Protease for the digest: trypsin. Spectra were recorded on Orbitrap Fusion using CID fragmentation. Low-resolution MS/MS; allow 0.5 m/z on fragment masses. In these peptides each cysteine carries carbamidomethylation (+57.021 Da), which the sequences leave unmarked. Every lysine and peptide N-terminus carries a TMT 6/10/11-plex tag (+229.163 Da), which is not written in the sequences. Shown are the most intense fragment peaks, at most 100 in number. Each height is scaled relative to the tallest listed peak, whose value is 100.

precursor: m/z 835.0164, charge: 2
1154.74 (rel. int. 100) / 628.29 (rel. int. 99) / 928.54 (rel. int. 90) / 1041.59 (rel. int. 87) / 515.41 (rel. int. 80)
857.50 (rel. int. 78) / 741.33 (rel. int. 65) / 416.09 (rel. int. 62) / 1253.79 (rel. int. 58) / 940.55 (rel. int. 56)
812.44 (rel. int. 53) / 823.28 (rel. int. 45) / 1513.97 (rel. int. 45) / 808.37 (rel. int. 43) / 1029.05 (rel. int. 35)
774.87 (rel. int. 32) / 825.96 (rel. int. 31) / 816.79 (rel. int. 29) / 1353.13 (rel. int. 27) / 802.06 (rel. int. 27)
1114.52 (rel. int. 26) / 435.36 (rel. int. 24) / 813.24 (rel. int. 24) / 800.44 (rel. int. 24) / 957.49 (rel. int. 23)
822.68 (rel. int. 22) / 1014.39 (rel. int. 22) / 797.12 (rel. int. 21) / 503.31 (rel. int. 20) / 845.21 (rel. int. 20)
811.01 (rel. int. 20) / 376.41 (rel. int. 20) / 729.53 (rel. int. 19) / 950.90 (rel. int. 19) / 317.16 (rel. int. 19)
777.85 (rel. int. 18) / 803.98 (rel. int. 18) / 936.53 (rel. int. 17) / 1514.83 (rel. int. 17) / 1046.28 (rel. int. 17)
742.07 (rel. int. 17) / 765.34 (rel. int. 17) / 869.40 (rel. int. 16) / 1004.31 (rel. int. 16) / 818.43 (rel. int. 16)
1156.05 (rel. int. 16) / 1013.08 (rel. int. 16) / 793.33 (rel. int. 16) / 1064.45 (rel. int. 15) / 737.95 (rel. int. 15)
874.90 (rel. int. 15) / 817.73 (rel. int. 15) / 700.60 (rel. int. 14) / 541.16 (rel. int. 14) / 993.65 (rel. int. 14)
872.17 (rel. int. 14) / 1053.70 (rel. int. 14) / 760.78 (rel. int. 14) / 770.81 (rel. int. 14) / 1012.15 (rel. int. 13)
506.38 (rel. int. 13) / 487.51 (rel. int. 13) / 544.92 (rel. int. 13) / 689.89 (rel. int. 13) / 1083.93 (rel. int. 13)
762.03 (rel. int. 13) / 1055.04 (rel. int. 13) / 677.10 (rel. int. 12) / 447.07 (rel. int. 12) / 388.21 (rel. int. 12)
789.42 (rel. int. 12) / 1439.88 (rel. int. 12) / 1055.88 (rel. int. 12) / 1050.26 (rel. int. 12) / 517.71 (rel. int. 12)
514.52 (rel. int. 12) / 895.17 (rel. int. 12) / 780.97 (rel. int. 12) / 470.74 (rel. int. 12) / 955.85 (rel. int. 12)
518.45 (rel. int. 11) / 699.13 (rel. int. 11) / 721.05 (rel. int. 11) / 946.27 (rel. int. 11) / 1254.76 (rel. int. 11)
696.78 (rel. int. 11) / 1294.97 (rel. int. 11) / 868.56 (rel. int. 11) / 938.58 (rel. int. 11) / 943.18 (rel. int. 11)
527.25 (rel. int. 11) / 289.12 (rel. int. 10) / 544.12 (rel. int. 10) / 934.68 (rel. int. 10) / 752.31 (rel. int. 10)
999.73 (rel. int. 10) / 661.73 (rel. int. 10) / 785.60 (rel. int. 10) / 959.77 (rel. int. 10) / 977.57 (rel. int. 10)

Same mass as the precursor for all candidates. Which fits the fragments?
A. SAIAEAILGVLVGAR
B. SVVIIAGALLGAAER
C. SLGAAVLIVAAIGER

B, peptide SVVIIAGALLGAAER. How many b and y ions does each candidate match? 7 for A, 20 for B and 6 for C.

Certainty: 99%
Explained peaks: 503.31 y5, 729.53 y7, 800.44 y8, 857.50 y9, 928.54 y10, 1041.59 y11, 1154.74 y12, 1253.79 y13, 677.10 y14(2+), 317.16 b1, 416.09 b2, 515.41 b3, 628.29 b4, 741.33 b5, 812.44 b6, 869.40 b7, 940.55 b8, 1053.70 b9, 1294.97 b12, 289.12 a1, 388.21 a2, 825.96 precursor-H2O(2+), 1254.76 y13 M+1